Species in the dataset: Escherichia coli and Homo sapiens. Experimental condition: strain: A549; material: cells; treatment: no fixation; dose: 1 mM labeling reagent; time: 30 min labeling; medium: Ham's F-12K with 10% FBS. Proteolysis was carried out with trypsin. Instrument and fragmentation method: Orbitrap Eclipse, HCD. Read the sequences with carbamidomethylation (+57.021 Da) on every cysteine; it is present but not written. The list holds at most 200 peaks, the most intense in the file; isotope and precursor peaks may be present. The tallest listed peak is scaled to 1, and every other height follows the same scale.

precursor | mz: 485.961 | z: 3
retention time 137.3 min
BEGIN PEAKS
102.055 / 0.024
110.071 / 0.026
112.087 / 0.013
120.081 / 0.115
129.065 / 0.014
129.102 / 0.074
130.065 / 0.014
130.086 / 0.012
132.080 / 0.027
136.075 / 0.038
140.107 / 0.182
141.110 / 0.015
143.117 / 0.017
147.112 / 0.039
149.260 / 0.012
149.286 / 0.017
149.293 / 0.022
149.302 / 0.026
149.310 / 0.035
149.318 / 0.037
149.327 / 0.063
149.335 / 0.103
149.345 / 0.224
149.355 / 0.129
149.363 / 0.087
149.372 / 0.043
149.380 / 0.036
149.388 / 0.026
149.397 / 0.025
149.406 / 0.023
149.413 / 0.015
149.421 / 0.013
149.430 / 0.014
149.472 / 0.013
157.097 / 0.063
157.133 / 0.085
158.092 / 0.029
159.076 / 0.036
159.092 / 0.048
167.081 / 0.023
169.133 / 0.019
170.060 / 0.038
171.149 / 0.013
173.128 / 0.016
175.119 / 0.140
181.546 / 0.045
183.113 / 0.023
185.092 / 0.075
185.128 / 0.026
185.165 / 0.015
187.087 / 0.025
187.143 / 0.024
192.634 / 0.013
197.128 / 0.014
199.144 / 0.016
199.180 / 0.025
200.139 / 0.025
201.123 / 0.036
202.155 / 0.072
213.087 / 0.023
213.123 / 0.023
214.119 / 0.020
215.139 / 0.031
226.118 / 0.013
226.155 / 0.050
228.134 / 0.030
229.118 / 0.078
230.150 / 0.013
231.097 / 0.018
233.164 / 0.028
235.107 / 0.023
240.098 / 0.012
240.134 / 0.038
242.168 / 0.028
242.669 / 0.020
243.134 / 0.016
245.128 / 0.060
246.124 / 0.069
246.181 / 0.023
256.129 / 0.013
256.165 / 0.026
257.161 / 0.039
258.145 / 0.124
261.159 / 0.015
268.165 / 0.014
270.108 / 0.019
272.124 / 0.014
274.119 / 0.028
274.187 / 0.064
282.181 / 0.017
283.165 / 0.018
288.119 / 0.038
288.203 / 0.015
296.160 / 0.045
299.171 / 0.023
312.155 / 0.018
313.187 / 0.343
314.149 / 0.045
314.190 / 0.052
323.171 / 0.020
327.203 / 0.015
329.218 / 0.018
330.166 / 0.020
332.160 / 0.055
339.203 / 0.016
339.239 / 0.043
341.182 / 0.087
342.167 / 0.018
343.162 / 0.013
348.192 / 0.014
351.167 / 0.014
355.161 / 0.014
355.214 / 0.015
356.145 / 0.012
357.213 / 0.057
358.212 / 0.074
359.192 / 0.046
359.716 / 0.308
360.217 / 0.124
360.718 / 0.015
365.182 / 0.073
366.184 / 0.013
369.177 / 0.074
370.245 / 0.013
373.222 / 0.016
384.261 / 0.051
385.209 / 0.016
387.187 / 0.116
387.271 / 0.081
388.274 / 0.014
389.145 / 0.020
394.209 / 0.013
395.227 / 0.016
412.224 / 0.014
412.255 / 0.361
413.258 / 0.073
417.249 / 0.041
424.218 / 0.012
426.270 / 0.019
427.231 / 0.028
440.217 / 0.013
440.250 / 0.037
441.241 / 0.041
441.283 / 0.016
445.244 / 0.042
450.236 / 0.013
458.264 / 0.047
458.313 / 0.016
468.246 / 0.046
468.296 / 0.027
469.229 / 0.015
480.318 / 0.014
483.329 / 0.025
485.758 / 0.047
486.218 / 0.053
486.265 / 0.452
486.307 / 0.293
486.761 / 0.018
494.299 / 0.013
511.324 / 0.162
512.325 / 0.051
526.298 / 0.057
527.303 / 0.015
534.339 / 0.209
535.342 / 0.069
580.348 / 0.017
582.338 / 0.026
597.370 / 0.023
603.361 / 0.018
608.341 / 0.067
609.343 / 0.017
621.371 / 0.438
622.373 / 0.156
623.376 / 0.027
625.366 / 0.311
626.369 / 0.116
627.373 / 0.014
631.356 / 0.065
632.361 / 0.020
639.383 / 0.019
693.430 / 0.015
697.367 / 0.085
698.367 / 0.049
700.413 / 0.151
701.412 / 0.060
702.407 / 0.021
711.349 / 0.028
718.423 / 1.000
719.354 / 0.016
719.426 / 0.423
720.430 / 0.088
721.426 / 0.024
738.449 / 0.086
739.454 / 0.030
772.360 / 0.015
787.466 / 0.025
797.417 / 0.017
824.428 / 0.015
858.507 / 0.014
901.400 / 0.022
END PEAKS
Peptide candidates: {"K(prop)QVVNIPSFIVR": "fair", "(prop)-KQVVNIPSFIVR": "speculative"}
Peaks accounted for, taking the likeliest candidate:
R-NH3 immonium	112.087
F immonium	120.081
b(2)(2+)	157.097
a(1)	157.133
y(1)-NH3	158.092
internal-PS-H2O	167.081
internal-VV-CO	171.149
y(1)	175.119
internal-PS	185.092
internal-VV	199.144
internal-QV-CO	200.139
internal-VN	214.119
internal-QV	228.134
internal-FI-CO	233.164
internal-SF	235.107
b(4)(2+)	256.165
y(2)-NH3	257.161
internal-FI	261.159
y(2)	274.187
b(2)-NH3	296.160
b(2)	313.187
internal-PSF-H2O	314.149
b(2) 13C	314.190
internal-QVV	327.203
internal-PSF	332.160
internal-SFI	348.192
y(6)(2+)	359.716
y(6)(2+) 13C	360.217
y(6)(2+) 13C2	360.718
y(3)-NH3	370.245
a(3)	384.261
y(3)	387.271
y(3) 13C	388.274
b(3)-NH3	395.227
b(3)	412.255
b(3) 13C	413.258
internal-VVNI	426.270
internal-IPSF	445.244
a(4)	483.329
b(4)-NH3	494.299
b(4)	511.324
b(4) 13C	512.325
b(9)-H2O(2+)	526.298
y(4)	534.339
y(4) 13C	535.342
a(5)	597.370
y(5)-H2O	603.361
b(5)-NH3	608.341
b(5)-NH3 13C	609.343
y(5)	621.371
y(5) 13C	622.373
y(5) 13C2	623.376
b(5)	625.366
b(5) 13C	626.369
b(5) 13C2	627.373
y(6)-H2O	700.413
y(6)-H2O 13C	701.412
y(6)	718.423
y(6) 13C	719.426
y(6) 13C2	720.430
b(6)	738.449
b(6) 13C	739.454